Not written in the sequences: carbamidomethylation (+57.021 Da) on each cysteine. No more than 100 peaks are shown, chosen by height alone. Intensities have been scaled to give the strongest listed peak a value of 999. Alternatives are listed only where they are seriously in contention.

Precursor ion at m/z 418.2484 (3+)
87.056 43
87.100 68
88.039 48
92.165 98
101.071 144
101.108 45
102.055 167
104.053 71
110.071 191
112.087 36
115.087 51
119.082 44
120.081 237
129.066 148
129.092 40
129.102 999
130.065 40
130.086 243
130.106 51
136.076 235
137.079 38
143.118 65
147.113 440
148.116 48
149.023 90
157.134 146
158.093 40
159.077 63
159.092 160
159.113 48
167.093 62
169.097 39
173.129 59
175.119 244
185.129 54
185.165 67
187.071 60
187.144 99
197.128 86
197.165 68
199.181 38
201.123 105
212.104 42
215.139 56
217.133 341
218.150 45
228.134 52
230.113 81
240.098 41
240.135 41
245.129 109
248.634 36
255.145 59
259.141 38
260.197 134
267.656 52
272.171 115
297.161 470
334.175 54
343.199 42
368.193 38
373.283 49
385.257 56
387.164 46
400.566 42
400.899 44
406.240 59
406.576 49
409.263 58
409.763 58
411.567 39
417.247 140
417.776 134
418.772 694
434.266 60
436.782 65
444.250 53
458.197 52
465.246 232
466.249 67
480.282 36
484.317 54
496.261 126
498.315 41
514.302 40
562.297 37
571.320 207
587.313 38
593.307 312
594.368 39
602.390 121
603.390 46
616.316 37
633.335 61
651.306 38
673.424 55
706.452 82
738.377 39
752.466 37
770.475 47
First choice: EQKPPATQLLK
Estimated confidence: 99%
Mods: none | Molecular formula: C56H97N15O17 | Share of listed intensity explained: 33% | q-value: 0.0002 | From protein: Cysteine--tRNA ligase, cytoplasmic (Cars1, Q9ER72) | Taxon: Mus musculus | Neutral mass: 1251.723 Da | Residues whose order the peaks leave open: E1-Q2, T7-Q8
What each peak is: 147.113 -> y1; 260.197 -> y2; 373.283 -> y3; 187.144 -> y3²⁺; 602.390 -> y5; 673.424 -> y6; 770.475 -> y7; 434.266 -> y8²⁺; 498.315 -> y9²⁺; 129.102 -> y1-H2O; 130.086 -> y1-NH3; 484.317 -> y4-NH3; 752.466 -> y7-H2O; 240.098 -> b2-H2O; 368.193 -> b3-H2O; 465.246 -> b4-H2O; 562.297 -> b5-H2O; 633.335 -> b6-H2O; 102.055 -> a1; 230.113 -> a2; 343.199 -> int. TQL; 101.071 -> imm(Q); 101.108 -> imm(K); 130.106 -> y1-H2O iso1; 148.116 -> y1 iso1; 466.249 -> b4-H2O iso1; 603.390 -> y5 iso1

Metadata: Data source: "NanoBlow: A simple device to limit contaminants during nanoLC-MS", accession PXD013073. The sample was taken from Mus musculus. Conditions of this sample: material: brain tryptic digest; dose: 100 ng peptide injected. Protein cleavage by trypsin. Instrument: Q Exactive (fragmentation by HCD).